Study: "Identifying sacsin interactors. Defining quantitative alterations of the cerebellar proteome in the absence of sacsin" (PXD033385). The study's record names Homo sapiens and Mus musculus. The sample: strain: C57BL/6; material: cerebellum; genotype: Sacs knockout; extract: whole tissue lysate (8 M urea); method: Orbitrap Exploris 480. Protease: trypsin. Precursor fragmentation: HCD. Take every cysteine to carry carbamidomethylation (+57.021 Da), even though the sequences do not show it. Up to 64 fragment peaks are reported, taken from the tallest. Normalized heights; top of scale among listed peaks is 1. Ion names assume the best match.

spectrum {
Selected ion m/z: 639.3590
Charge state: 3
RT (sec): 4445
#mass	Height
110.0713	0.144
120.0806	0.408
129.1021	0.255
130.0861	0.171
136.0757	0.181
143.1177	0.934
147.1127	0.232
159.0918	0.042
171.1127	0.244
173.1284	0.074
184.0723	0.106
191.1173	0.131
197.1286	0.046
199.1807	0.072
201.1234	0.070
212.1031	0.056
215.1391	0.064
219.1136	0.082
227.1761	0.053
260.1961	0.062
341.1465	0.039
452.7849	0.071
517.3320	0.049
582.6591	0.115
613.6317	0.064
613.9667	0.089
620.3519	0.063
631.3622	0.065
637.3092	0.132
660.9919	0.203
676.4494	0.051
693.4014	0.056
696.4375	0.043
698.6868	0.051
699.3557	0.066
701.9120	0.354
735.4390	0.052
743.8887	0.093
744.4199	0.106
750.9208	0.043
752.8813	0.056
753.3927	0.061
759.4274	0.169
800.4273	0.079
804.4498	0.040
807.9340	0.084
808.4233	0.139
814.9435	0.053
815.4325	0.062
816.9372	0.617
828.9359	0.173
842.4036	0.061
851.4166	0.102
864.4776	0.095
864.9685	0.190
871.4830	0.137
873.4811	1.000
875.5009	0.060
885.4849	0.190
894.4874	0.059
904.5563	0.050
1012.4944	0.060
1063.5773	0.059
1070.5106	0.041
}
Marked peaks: [(147.1127, "y(1) +K"), (260.1961, "y(2) +L"), (676.4494, "y(5) +RLF"), (904.5563, "y(7) +LD"), (452.7849, "y(7)++"), (701.9120, "y(11)++"), (759.4274, "y(12)++ +D"), (816.9372, "y(13)++ +D"), (873.4811, "y(14)++ +L"), (582.6591, "y(14)+++"), (620.3519, "y(15)+++ +L"), (171.1127, "b(2) +GL"), (1012.4944, "b(9)"), (828.9359, "b(14)++"), (885.4849, "b(15)++ +L"), (129.1021, "y(1)-H2O"), (130.0861, "y(1)-NH3"), (693.4014, "y(11)-NH3++"), (750.9208, "y(12)-NH3++"), (807.9340, "y(13)-H2O++"), (808.4233, "y(13)-NH3++"), (864.4776, "y(14)-H2O++"), (864.9685, "y(14)-NH3++"), (143.1177, "a(2)"), (199.1807, "internal-LL-CO"), (227.1761, "internal-LL"), (120.0806, "imm. F")]
Peptide: GLLDDLRNDLDRLFLK
Certainty: 0.99
Monoisotopic mass: 1915.0527 Da
From protein: Cytoskeleton-associated protein 4 (Ckap4, Q8BMK4)
Position in protein: 552-567
Order not shown by the fragments: L6-D9, L10-D11, R12-F14